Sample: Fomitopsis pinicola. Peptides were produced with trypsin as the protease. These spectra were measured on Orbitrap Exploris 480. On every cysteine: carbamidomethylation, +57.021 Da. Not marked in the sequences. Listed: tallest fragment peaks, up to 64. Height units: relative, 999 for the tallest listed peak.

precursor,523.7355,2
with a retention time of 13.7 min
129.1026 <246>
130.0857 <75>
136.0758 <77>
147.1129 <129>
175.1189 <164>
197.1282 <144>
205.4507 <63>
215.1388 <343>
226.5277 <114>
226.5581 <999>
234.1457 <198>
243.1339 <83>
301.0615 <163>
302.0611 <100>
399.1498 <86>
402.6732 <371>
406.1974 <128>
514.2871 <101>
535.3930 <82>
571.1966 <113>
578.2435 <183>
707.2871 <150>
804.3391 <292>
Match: ELPEGDGDSK (confidence 99%)
Modified residues: none | Chemical formula: C42H67N11O20 | Mass error: +0.1 ppm | Matched intensity: 52% | Backbone bonds with an ion: 6 of 9 | Neutral mass: 1045.456 Da | Stretches of unproven order: E1-L2, G5-D6, G7-D8
Annotated peaks: y1-18 (129.1026), y1-17 (130.0857), y1 (147.1129), a2 (215.1388), y2 (234.1457), b2 (243.1339), int(PEGD) (399.1498), y8^2 (402.6732), y4 (406.1974), y6 (578.2435), y7 (707.2871), y8 (804.3391)